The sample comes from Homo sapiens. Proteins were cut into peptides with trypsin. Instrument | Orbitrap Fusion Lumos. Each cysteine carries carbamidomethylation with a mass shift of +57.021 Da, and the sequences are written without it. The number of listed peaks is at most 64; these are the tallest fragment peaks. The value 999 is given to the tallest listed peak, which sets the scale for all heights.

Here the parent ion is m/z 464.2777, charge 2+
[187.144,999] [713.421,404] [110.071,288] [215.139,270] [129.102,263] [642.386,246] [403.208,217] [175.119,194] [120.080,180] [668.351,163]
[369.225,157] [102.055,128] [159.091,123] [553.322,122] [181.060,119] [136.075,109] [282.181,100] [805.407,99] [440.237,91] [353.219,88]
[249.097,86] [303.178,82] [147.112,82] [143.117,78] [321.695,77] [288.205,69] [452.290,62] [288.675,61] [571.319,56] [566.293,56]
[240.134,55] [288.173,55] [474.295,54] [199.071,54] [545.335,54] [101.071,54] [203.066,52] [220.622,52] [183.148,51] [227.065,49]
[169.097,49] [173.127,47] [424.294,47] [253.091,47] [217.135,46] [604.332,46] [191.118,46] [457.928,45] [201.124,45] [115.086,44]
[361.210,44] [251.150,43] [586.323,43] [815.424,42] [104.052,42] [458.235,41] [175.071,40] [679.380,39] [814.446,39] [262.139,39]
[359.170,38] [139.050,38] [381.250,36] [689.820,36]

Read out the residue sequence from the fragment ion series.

The neutral mass calculated from the precursor m/z 464.2777 and charge 2+ is 926.541 Da.

y ladder from the C-terminus, baseline water + proton = 19.018:
y1 147.112: +128.094 = K
y2 262.139: +115.027 = a gap consistent with D
y3 361.210: +99.071 = V
y4 474.295: +113.085 = L/I
y5 545.335: +71.040 = A
y6 642.386: +97.051 = P
y7 713.421: +71.035 = A
Last y ion to whole peptide (MH+): 214.13 = a gap that fits L/I + T (order open)

Combined: <gap 214.13>APALV<gap 115.027>K. These steps give only the mass of each gap. Leu and Ile weigh the same, so both are written L.

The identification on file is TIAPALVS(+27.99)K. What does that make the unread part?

TI accounts for the 214.13 gap (calc. 214.132).
S(+27.99) accounts for the 115.027 gap (calc. 115.027).
Whole peptide: calculated 926.544 Da, measured 926.541.

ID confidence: 90%
Peaks accounted for: 129.10 y1-H2O, 147.11 y1, 187.14 a2, 215.14 b2, 240.13 int APA, 262.14 y2, 282.18 int IAP, 321.70 y6^2, 353.22 int IAPA, 361.21 y3, 381.25 int PALV, 474.30 y4, 545.34 y5, 642.39 y6, 713.42 y7